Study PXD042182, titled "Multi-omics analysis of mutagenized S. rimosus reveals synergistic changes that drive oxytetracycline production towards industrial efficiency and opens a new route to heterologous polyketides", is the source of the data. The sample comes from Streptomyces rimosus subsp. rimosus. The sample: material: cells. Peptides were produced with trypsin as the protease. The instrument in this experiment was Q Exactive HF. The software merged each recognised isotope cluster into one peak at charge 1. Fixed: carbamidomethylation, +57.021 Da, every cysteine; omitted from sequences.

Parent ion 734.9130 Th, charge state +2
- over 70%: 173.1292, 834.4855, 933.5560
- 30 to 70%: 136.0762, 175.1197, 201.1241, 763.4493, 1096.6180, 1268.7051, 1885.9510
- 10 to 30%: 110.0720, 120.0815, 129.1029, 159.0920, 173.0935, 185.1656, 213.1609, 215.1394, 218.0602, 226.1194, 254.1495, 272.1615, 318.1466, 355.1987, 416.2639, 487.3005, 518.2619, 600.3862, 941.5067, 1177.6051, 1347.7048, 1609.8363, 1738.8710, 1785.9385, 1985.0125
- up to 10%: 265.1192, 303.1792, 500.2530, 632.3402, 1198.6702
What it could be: {"TVATYVAYLAIQR": 0.99}
Mods: none; Chemical formula: C68H109N17O19; Theoretical neutral mass: 1467.8086 Da; Intensity explained: 68%; Bonds covered: 11 of 12; Source protein: Linear gramicidin synthase subunit D (lgrD5, A0ABY3YZT7); Location: 97-109; Measured neutral mass: 1467.811 Da; Residues the ladder does not order: T1-V2
Interpreted peaks: 175.1197 -> y1, 303.1792 -> y2, 416.2639 -> y3, 487.3005 -> y4, 600.3862 -> y5, 763.4493 -> y6, 834.4855 -> y7, 933.5560 -> y8, 1096.6180 -> y9, 1268.7051 -> y11, 201.1241 -> b2, 272.1615 -> b3, 254.1495 -> b3-H2O, 355.1987 -> b4-H2O, 518.2619 -> b5-H2O, 173.1292 -> a2, 173.0935 -> int(AT), 265.1192 -> int(TY), 136.0762 -> immonium Y